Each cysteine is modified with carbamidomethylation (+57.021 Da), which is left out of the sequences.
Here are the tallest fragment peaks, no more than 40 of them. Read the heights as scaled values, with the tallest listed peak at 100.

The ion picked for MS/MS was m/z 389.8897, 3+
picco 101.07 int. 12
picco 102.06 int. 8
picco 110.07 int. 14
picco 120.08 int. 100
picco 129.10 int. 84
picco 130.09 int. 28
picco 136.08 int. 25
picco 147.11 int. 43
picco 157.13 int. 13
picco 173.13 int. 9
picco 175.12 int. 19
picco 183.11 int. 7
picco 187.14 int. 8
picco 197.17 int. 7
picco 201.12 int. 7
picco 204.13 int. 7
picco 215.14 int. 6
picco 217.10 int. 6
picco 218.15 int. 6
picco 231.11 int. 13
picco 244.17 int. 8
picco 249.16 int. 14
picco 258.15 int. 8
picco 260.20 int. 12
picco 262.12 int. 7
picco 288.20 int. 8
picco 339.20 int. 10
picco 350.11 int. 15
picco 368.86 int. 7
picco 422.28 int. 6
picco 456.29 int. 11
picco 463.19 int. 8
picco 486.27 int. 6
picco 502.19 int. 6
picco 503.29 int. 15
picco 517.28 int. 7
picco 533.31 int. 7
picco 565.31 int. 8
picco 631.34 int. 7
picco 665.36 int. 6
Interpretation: KINFDQFKK, probability 90%
PTMs: none | Monoisotopic mass: 1166.6448 Da | From protein: Tubulin polymerization-promoting protein family member 2-like (LOC116298759, A0A6P8I5G1) | Observed mass: 1166.647 Da | Order taken from the database: K1-F4, D5-Q6, F7-K8
Assigned peaks: 101.07 -> immonium Q | 120.08 -> immonium F | 129.10 -> y1-H2O | 130.09 -> y1-NH3 | 147.11 -> y1 | 339.20 -> b3-NH3 | 422.28 -> y3 | 486.27 -> b4-NH3 | 503.29 -> b4 | 533.31 -> y4-NH3 | 665.36 -> y5

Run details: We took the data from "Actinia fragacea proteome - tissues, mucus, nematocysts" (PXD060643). The analysed material came from Actinia fragacea. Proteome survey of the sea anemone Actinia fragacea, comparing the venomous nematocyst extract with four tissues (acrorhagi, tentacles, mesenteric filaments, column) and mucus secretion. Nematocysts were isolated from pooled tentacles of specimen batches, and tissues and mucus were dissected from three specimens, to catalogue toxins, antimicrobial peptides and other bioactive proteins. Sample conditions: extract: SDT buffer protein extract, trypsin digest. Protein digestion was performed with trypsin. Fragment spectra were generated by HCD and measured on Q Exactive HF.